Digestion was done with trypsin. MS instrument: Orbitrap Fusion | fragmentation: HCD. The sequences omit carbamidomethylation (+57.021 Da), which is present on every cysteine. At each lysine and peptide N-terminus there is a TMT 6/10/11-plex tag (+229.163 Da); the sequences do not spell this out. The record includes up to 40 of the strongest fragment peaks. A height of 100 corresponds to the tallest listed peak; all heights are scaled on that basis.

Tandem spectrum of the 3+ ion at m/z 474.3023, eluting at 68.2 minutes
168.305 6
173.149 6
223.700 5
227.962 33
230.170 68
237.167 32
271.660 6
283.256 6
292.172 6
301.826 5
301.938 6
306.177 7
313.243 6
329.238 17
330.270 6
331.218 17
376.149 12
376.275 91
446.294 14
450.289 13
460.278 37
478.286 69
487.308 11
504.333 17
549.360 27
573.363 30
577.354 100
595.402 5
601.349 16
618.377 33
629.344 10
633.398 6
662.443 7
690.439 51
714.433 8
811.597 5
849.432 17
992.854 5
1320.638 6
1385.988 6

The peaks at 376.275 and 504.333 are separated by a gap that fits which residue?
Gap: 128.058 | Match: glutamine (Q) | Residue mass: 128.059

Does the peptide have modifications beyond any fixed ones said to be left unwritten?
Nope.

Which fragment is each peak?
cleaved tag at 230.170; b1 at 331.218; y1 at 376.275; a2 at 450.289; b2-H2O at 460.278; b2 at 478.286; y2-NH3 at 487.308; y2 at 504.333; a3 at 549.360; b3 at 577.354; y3-NH3 at 601.349; y3 at 618.377; a4 at 662.443; b4 at 690.439; y4-NH3 at 714.433

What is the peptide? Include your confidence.
TFVLINQK [almost certain, 99%]

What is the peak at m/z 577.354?
m/z 577.354 is due to b3, that is, the first 3 residues (TFV), charge 1+.

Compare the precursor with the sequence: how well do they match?
The m/z should be 474.3025 in theory, so the error is -0.3 ppm.

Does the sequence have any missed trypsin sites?
No.

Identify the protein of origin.
Chaperonin containing TCP1 subunit 6 (CCT6, Q9VXQ5), residues 290 to 297.